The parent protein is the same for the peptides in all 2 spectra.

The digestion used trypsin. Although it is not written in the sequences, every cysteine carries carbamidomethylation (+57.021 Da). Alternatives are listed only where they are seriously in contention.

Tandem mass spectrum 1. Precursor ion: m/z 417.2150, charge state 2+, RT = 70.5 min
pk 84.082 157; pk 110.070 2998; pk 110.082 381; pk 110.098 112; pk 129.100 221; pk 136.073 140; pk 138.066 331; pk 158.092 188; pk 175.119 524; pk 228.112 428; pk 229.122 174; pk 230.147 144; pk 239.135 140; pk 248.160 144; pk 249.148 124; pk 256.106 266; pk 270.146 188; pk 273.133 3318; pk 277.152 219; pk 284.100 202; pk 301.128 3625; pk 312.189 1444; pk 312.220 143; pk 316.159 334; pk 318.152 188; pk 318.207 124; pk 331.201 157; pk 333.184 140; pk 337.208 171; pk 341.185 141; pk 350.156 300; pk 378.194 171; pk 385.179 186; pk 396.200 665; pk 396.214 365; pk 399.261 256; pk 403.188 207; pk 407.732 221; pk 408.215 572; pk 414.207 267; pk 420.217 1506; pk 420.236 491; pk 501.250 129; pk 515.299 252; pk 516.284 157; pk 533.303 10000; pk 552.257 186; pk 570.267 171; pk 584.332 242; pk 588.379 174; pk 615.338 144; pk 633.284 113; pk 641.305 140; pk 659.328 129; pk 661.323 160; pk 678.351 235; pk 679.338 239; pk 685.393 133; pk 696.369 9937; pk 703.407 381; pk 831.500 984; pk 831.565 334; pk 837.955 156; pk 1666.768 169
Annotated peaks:
- 175.119: y1 +R
- 333.184: y3 +SA
- 420.217: y4 +S
- 533.303: y5 +L
- 696.369: y6 +Y
- 301.128: b2 +HY
- 414.207: b3 +L
- 501.250: b4 +S
- 659.328: b6 +SA
- 158.092: y1-NH3
- 316.159: y3-NH3
- 403.188: y4-NH3
- 515.299: y5-H2O
- 516.284: y5-NH3
- 678.351: y6-H2O
- 679.338: y6-NH3
- 396.200: b3-H2O
- 570.267: b5-H2O
- 641.305: b6-H2O
- 273.133: a2
- 408.215: precursor-H2O++
- 277.152: internal-YL
- 110.070: imm. H
- 136.073: imm. Y
Hits:
1) HYLSSAR	firm

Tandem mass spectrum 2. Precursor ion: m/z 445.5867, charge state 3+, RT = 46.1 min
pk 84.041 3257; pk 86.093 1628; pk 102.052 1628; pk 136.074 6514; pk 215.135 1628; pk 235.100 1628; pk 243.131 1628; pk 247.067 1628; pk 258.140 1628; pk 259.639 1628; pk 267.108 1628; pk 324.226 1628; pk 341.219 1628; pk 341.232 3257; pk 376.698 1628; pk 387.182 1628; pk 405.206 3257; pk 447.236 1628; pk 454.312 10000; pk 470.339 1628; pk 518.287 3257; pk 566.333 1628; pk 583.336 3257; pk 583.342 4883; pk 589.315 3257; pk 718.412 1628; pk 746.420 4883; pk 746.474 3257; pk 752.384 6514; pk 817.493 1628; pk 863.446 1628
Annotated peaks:
- 405.206: y3 +EEK
- 518.287: y4 +L
- 589.315: y5 +A
- 752.384: y6 +Y
- 376.698: y6++
- 341.232: b3 +RLA
- 454.312: b4 +L
- 746.420: b6 +EY
- 258.140: y2-H2O
- 387.182: y3-H2O
- 566.333: b5-NH3
- 136.074: imm. Y
Hits:
1) RLALEYALEEK	firm

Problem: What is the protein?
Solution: Large ribosomal subunit protein uL4 (rplD, P56032, Helicobacter pylori).

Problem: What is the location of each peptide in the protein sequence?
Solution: HYLSSAR (37-43), RLALEYALEEK (106-116).

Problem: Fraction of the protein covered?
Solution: In residues: 18 of 215, or 8%.